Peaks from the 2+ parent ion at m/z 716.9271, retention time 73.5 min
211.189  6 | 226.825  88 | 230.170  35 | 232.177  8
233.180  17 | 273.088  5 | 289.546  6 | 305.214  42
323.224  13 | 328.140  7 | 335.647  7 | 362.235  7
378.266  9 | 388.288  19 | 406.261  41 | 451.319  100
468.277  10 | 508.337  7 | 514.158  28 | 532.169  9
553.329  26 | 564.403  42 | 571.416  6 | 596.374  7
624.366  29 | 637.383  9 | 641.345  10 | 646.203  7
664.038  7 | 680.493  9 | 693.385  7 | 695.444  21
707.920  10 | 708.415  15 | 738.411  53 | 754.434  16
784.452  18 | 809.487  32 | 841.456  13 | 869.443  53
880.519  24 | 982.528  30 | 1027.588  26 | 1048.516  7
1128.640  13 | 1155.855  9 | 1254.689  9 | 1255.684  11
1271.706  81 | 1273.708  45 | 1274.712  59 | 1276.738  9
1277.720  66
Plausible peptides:
1) [TMTpro]-TFANMLK[TMTpro], very high
Modifications: a TMTpro tag on the N-terminus and a TMTpro tag on K7 | Calculated mass: 1431.8405 Da | Precursor error: -0.6 ppm | Intensity explained: 46% | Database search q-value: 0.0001 | Order not shown by the fragments: none
Marked peaks: {"intact tag": 305.214, "a1": 378.266, "b1": 406.261, "y1": 451.319, "b2": 553.329, "y2": 564.403, "a3": 596.374, "b3": 624.366, "y3": 695.444, "prec-H2O(2+)": 707.920, "prec-NH3(2+)": 708.415, "b4": 738.411, "y4": 809.487, "a5": 841.456, "b5": 869.443, "y5": 880.519, "b6": 982.528, "y6": 1027.588}

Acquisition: The digestion used trypsin. MS instrument: Orbitrap Fusion Lumos.